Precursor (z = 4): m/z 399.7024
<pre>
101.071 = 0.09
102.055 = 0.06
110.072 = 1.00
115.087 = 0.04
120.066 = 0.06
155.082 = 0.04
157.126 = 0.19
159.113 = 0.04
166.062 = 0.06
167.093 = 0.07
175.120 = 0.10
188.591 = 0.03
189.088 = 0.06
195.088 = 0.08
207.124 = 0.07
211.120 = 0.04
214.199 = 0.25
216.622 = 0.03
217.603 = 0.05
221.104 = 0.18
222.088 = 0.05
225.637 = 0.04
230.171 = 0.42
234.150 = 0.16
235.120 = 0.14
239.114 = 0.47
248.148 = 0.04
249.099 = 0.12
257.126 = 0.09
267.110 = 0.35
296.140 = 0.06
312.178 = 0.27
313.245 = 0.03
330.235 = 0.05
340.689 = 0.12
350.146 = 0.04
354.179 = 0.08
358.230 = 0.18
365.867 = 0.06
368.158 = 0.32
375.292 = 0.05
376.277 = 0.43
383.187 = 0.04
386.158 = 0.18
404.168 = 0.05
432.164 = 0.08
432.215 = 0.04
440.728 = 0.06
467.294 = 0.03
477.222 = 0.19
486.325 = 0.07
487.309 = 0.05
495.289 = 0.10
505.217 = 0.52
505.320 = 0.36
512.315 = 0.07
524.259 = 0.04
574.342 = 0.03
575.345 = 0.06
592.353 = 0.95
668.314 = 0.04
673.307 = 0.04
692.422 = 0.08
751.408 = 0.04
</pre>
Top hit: [TMT6plex]-QHQGAEHPQPHT [very high]
PTMs: a TMT 6/10/11-plex tag on the N-terminus
Calculated monoisotopic mass: 1594.7803 Da
Mass error: +0.1 ppm
Bonds covered: 9 of 11
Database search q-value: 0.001
Source protein: Laminin subunit alpha-5 (LAMA5, O15230)
Protein positions: 3455-3466
Protein's organism: Homo sapiens
Measured neutral mass: 1594.780 Da
Residues whose order the peaks leave open: H7-Q9
Ions assigned: {"imm(Q)": 101.07, "y(1)-H2O": 102.06, "imm(H)": 110.07, "y(1)": 120.07, "tag ion": 230.17, "y(2)-H2O": 239.11, "b(2)++": 248.15, "y(2)": 257.13, "b(3)++": 312.18, "a(1)": 330.24, "b(4)++": 340.69, "y(3)": 354.18, "b(1)": 358.23, "b(6)-NH3++": 432.22, "b(6)++": 440.73, "a(2)": 467.29, "b(2)": 495.29, "b(5)": 751.41}

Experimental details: In terms of species, the sample is from Homo sapiens. Recorded for this sample: material: esophageal biopsy; multiplexed: Barrett's esophagus, paired adjacent normal and non-Barrett's control biopsies. The protein sample was treated with trypsin for digestion. Acquisition instrument: Q Exactive HF-X. Fragment m/z values are singly charged equivalents where a charge could be assigned, and as recorded otherwise.